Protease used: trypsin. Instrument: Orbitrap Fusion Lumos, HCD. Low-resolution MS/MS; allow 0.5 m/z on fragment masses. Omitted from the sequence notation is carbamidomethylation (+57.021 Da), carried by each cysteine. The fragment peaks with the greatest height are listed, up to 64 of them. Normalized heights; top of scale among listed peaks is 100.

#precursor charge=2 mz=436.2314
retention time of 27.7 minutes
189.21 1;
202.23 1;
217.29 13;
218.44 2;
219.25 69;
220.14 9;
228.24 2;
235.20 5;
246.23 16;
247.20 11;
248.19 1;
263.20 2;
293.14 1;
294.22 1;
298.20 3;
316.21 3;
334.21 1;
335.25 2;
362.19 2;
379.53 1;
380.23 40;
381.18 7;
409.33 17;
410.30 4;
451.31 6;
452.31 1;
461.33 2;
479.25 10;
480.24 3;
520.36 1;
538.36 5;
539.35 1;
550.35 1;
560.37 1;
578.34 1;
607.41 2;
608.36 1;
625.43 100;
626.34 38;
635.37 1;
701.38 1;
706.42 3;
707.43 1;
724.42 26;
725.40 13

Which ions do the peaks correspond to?
y2 at 246.23; y3 at 409.33; y4 at 538.36; y5 at 625.43; y6 at 724.42; b2 at 247.20; b6 at 725.40; y6-H2O at 706.42; b3-H2O at 316.21; a2 at 219.25; y3 M+1 at 410.30; y4 M+1 at 539.35

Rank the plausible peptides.
FVSEYVK
Posterior probability: 99%